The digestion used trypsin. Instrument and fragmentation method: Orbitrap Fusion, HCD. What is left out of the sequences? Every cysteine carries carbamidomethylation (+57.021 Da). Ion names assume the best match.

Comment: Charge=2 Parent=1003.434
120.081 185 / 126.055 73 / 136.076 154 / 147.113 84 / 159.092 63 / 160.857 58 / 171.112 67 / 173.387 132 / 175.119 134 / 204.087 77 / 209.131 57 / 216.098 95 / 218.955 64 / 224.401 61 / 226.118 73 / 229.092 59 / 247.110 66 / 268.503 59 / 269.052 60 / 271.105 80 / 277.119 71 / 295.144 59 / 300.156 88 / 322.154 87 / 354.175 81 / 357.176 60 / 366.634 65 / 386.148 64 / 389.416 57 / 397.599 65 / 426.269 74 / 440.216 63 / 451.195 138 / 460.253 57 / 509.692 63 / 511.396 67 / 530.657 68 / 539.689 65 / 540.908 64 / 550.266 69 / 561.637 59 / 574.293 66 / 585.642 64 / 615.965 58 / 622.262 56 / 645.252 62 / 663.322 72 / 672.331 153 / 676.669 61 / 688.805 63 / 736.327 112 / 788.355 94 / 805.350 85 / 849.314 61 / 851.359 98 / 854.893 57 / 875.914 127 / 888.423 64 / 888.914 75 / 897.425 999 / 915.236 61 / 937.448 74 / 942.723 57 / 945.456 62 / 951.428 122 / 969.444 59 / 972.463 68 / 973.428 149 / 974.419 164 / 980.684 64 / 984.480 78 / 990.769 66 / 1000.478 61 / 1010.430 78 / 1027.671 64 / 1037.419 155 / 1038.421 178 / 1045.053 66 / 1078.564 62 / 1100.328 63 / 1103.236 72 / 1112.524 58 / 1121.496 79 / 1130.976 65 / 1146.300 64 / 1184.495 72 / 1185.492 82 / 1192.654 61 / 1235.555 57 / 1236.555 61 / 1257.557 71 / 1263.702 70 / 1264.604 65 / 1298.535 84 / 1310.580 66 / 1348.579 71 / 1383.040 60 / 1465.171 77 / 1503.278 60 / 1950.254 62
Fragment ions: 175.119 y1+, 322.154 y2+, 451.195 y3+, 550.266 y4+, 736.327 y6+, 851.359 y7+, 1037.419 y9+, 1184.495 y10+, 1298.535 y11+, 171.112 b2+, 300.156 b3+, 969.444 b8+, 672.331 y6-CH4SO+, 1348.579 y12-CH4SO+, 805.350 b7-NH3+, 951.428 b8-H2O+, 120.081 F immonium, 1038.421 y9+ 13C, 1185.492 y10+ 13C
Shortlist:
#1 LGEFFNNFGEDGEVEM[+15.9949]R [0.99]
Mods: oxidation on M16
Formula: C87H124N22O31S
Calculated monoisotopic mass: 2004.8524 Da
Intensity explained: 23%
Bonds covered: 11 of 16
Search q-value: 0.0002
Order taken from the database: L1-G2, F4-N6, G9-E10, G12-E13